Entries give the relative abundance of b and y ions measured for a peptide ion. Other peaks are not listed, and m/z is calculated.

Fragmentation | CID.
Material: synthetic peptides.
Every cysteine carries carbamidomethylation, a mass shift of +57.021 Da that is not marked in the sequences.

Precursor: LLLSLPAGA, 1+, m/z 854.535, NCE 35
315.17 100 y4
340.26 4 b3
427.29 28 b4
428.25 11 y5
515.28 11 y6
540.38 76 b5
628.37 15 y7
637.43 4 b6
708.47 13 b7
741.45 15 y8
765.49 12 b8

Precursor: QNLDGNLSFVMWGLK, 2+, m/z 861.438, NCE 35
317.22 14 y3
356.19 6 b3
471.22 6 b4
503.30 26 y4
634.34 57 y5
733.41 29 y6
740.39 3 y13++
755.37 6 b7
797.41 3 y14++
880.47 37 y7
967.51 100 y8
1080.59 34 y9
1088.54 6 b10
1194.63 11 y10
1219.58 6 b11
1251.66 31 y11
1366.68 29 y12
1405.66 6 b12
1479.77 14 y13

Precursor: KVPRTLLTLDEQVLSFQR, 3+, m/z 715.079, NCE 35
228.17 2 b2
303.18 5 y2
375.22 2 y6++
404.77 2 b7++
439.25 2 y7++
450.25 20 y3
455.30 4 b8++
481.32 2 b4
503.77 4 y8++
511.84 9 b9++
537.28 78 y4
561.28 4 y9++
569.35 36 b10++
582.37 4 b5
617.82 4 y10++
633.87 29 b11++
650.36 97 y5
668.35 5 y11++
695.46 14 b6
697.90 55 b12++
724.89 6 y12++
747.44 89 b13++
749.43 42 y6
781.43 8 y13++
803.98 100 b14++
808.54 10 b7
831.96 3 y14++
847.50 26 b15++
877.49 23 y7
909.59 6 b8
921.03 11 b16++
958.53 76 y16++
985.06 24 b17++
1006.53 19 y8
1008.07 21 y17++
1022.67 6 b9
1121.56 12 y9
1137.70 5 b10
1234.64 2 y10
1266.74 7 b11
1335.69 1 y11

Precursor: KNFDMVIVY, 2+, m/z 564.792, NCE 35
182.08 22 y1
243.15 3 b2
253.12 3 b4++
281.15 38 y2
390.21 3 b3
394.23 8 y3
424.72 19 b7++
474.25 100 b8++
493.30 5 y4
505.24 1 b4
636.28 6 b5
735.35 18 b6
739.37 7 y6
848.43 79 b7
947.50 60 b8

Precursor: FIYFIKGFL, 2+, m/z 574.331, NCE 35
261.16 28 b2
336.19 2 y3
424.22 11 b3
444.25 11 y7++
464.29 9 y4
508.78 3 b8++
684.38 7 b5
724.44 23 y6
812.47 2 b6
869.49 2 b7
887.50 100 y7
1000.59 1 y8
1016.56 11 b8

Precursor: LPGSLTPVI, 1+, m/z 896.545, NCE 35
268.17 1 b3
328.22 11 y3
355.20 20 b4
429.27 11 y4
468.28 22 b5
542.35 1 y5
569.33 55 b6
666.38 4 b7
686.41 12 y7
765.45 100 b8
783.46 44 y8

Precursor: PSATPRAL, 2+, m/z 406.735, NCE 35
132.10 3 y1
185.09 34 b2
256.13 13 b3
279.17 1 y5++
305.67 5 b6++
341.19 13 b7++
357.18 24 b4
358.21 4 y7++
359.24 3 y3
456.29 67 y4
557.34 39 y5
610.33 5 b6
628.38 100 y6
681.37 3 b7
715.41 59 y7